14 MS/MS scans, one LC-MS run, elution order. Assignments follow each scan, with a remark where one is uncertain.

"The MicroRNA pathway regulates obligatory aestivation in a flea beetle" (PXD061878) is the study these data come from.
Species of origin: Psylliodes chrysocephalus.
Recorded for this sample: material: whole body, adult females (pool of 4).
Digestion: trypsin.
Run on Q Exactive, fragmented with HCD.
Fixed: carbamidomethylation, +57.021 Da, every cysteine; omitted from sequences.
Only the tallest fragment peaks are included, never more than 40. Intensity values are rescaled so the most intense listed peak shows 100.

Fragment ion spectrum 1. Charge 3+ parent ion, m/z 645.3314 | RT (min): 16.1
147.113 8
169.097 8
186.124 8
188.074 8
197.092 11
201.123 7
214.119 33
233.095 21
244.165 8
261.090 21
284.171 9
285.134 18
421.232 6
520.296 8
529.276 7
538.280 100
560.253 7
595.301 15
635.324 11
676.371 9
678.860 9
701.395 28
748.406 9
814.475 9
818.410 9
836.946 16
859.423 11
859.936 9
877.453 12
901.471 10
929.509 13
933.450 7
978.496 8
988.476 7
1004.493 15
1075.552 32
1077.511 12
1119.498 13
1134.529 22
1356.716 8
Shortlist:
1. MESTKPGSSVDIGANSKPK via the M+1 peak (prob. 90%)
Share of listed intensity explained: 29% | Cleavages seen: 8 of 18
Fragment annotation: 147.113 is y1 | 233.095 is a2 | 244.165 is y2 | 261.090 is b2 | 560.253 is b11(2+) | 678.860 is y14(2+) | 701.395 is y7 | 814.475 is y8 | 836.946 is y17(2+) | 901.471 is y18(2+) | 929.509 is y9 | 1119.498 is b11 | 1356.716 is y14
Probable co-eluting peptide: VNPTELDVHHK/2 at m/z 644.84, with 214.119 is b2 | 284.171 is y2 | 421.232 is y3 | 520.296 is y4 | 635.324 is y5 | 748.406 is y6 | 877.453 is y7 | 978.496 is y8 | 1075.552 is y9

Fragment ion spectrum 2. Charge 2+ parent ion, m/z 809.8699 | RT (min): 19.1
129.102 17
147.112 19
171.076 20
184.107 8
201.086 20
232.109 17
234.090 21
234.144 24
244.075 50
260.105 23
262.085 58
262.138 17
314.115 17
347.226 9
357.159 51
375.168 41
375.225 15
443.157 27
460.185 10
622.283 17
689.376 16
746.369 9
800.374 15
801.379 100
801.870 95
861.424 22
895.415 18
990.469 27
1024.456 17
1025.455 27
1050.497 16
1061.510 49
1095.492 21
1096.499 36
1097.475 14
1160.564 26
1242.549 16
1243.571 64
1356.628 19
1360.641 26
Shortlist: unidentified

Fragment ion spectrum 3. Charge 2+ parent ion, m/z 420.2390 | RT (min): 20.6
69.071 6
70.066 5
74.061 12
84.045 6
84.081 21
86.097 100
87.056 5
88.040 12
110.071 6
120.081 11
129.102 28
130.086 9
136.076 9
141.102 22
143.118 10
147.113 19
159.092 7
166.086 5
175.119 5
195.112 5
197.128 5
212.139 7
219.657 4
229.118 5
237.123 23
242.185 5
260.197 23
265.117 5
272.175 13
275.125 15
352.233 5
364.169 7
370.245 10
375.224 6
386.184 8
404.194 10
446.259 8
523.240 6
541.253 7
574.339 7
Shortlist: unknown

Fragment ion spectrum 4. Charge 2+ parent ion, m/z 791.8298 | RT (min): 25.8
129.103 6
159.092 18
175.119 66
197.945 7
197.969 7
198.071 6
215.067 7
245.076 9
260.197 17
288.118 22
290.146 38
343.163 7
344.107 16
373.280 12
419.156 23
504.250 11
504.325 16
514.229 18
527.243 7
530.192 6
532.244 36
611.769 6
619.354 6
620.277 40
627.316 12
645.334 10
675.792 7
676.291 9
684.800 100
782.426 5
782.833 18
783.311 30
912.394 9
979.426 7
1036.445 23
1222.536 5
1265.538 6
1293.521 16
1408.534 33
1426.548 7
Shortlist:
1. [Acetyl]-GDEWGGNSYREDR (prob. 90%)
Share of listed intensity explained: 65% | Cleavages seen: 5 of 12
Fragment annotation: 159.092 is immonium W | 175.119 is y1 | 215.067 is b2 | 245.076 is internal-DE | 290.146 is y2 | 344.107 is b3 | 527.243 is y9(2+) | 530.192 is b4 | 611.769 is y10-NH3(2+) | 620.277 is y10(2+) | 675.792 is y11-H2O(2+) | 676.291 is y11-NH3(2+) | 684.800 is y11(2+) | 782.833 is precursor-H2O(2+) | 783.311 is precursor-NH3(2+) | 979.426 is y8-NH3 | 1036.445 is y9-NH3 | 1222.536 is y10-NH3 | 1293.521 is b11 | 1408.534 is b12

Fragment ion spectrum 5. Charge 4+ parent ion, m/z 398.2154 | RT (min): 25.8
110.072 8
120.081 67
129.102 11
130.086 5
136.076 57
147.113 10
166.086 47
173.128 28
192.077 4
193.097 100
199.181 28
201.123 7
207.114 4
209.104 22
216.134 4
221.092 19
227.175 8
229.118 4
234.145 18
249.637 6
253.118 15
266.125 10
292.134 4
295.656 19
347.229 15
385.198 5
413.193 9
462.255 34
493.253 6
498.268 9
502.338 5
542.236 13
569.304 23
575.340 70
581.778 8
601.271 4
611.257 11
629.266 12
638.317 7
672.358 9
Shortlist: no peptide assigned

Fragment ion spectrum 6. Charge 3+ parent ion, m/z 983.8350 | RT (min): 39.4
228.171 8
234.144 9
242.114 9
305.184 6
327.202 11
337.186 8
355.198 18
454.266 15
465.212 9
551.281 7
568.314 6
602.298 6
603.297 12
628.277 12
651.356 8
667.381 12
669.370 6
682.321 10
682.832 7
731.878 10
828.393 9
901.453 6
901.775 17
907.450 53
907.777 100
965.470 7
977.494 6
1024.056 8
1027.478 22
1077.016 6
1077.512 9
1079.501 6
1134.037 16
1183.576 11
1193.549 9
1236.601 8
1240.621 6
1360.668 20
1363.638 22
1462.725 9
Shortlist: none found

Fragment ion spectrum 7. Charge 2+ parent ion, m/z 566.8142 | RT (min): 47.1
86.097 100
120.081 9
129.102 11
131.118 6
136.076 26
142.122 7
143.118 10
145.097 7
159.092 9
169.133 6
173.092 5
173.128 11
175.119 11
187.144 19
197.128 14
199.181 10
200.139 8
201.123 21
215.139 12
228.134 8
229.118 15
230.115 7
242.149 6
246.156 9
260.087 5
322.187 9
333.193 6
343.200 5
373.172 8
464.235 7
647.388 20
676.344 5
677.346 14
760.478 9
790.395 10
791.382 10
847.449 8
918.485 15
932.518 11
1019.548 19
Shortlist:
1. LTAGINVMWK (prob. 98%)
Share of listed intensity explained: 55% | Cleavages seen: 7 of 9 | Protein: Voltage-dependent anion-selective channel protein 3 (PSYICH_LOCUS10449, A0A9P0D3W2)
Fragment annotation: 86.097 is immonium L/I | 129.102 is y1-H2O | 145.097 is internal-TA-CO | 159.092 is immonium W | 173.092 is internal-TA | 187.144 is a2 | 197.128 is b2-H2O | 200.139 is internal-IN-CO | 215.139 is b2 | 228.134 is internal-IN | 230.115 is internal-TAG | 242.149 is internal-AGI | 333.193 is y2 | 343.200 is b4 | 464.235 is y3 | 677.346 is y5 | 847.449 is y7 | 918.485 is y8 | 1019.548 is y9
Probable co-eluting peptide: ISGDLPYVLR/2 at m/z 566.82, with 175.119 is y1 | 201.123 is b2 | 373.172 is b4 | 647.388 is y5 | 760.478 is y6 | 932.518 is y8

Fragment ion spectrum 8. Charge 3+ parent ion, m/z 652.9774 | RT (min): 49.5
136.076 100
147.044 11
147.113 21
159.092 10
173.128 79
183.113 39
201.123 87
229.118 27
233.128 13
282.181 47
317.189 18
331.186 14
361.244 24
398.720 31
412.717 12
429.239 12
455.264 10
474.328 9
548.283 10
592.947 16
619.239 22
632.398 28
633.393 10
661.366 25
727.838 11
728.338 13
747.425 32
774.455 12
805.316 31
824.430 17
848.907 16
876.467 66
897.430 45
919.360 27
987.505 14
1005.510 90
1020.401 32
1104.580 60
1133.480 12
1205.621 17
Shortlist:
1. MM[Oxidation]TTNQEAPYILYTHK (prob. 45%)
2. M[Oxidation]MTTNQEAPYILYTHK (prob. 20%)
The peaks do not settle the modification site.
Fragment annotation, taking the likeliest candidate: 136.076 is immonium Y | 147.113 is y1 | 331.186 is y5(2+) | 548.283 is y4 | 661.366 is y5 | 774.455 is y6
Probable co-eluting peptide: VTVEEDGTITIK/2 at m/z 652.85, with 201.123 is b2 | 361.244 is y3 | 474.328 is y4 | 632.398 is y6 | 747.425 is y7 | 876.467 is y8 | 1005.510 is y9 | 1104.580 is y10 | 1205.621 is y11

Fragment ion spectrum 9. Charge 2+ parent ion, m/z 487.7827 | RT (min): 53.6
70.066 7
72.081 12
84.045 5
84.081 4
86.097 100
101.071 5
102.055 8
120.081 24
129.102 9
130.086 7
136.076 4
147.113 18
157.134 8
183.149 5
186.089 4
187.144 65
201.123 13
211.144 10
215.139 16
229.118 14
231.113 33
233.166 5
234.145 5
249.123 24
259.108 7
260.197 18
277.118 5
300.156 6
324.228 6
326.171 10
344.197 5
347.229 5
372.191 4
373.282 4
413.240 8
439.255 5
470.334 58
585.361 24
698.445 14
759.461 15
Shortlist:
1. EFIDPLLK (prob. 98%)
Share of listed intensity explained: 67% | Cleavages seen: 6 of 7 | Protein: Nuclear protein localization protein 4 homolog (PSYICH_LOCUS10358, A0A9P0GGH8)
Fragment annotation: 70.066 is immonium P | 84.045 is immonium E-H2O | 84.081 is immonium K-NH3 | 86.097 is immonium L/I | 102.055 is a1 | 120.081 is immonium F | 129.102 is y1-H2O | 130.086 is y1-NH3 | 147.113 is y1 | 183.149 is internal-PL-CO | 201.123 is internal-ID-CO | 211.144 is internal-PL | 229.118 is internal-ID | 249.123 is a2 | 259.108 is b2-H2O | 260.197 is y2 | 277.118 is b2 | 324.228 is internal-PLL | 326.171 is internal-IDP | 372.191 is b3-H2O | 373.282 is y3 | 439.255 is internal-IDPL | 470.334 is y4 | 585.361 is y5 | 698.445 is y6

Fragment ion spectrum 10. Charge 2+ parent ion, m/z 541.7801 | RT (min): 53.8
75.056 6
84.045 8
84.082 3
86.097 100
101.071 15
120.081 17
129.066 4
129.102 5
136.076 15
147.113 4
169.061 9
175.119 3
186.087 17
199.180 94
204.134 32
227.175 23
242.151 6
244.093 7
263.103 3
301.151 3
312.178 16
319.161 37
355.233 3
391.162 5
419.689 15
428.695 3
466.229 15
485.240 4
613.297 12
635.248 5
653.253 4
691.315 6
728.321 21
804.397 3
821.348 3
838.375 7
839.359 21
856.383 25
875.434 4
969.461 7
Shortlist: none found

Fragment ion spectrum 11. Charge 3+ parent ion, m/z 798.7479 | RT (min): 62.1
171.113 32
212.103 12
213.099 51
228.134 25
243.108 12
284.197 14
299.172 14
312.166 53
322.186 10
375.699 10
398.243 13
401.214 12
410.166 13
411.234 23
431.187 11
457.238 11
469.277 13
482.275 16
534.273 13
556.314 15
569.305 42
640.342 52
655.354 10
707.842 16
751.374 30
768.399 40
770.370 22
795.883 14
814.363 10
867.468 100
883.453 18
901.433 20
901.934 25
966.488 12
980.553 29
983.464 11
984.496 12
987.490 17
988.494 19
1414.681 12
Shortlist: none found

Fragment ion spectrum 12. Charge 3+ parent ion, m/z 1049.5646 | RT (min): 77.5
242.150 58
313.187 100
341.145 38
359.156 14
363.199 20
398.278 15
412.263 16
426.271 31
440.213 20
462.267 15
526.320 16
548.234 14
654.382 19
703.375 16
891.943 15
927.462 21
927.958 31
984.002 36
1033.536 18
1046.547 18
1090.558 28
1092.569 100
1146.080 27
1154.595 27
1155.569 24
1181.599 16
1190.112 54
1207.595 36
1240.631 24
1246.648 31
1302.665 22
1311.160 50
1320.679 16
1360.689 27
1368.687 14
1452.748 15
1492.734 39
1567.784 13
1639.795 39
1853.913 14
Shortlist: none found

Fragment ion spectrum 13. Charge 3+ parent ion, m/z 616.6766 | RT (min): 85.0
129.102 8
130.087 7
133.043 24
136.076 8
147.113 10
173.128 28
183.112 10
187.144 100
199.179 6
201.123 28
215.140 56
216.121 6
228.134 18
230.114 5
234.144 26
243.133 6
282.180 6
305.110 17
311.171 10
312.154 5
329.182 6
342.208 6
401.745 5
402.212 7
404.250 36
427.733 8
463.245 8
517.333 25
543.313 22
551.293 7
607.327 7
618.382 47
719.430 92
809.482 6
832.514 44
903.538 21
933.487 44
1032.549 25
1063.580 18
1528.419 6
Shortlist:
1. TLINTLECALTTIGLSK (prob. 98%)
Share of listed intensity explained: 78% | Cleavages seen: 11 of 16 | Protein: Mannosyltransferase (PSYICH_LOCUS11762, A0A9P0D4R4)
Fragment annotation: 129.102 is y1-H2O | 130.087 is y1-NH3 | 133.043 is immonium C(cam) | 147.113 is y1 | 173.128 is internal-LS-CO | 183.112 is internal-LS-H2O | 187.144 is a2 | 201.123 is internal-LS | 215.140 is b2 | 228.134 is internal-IN | 234.144 is y2 | 243.133 is internal-LE | 311.171 is internal-INT-H2O | 329.182 is internal-INT | 404.250 is y4 | 517.333 is y5 | 543.313 is b5 | 618.382 is y6 | 719.430 is y7 | 832.514 is y8 | 903.538 is y9 | 1063.580 is y10

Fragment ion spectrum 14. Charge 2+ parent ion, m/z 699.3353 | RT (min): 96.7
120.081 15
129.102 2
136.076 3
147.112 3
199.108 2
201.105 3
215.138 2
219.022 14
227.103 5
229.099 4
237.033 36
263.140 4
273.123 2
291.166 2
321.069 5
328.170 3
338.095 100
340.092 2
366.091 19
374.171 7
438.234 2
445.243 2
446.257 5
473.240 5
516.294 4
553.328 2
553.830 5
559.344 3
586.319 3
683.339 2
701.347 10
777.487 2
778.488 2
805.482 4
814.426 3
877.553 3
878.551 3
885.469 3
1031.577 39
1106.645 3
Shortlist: not identified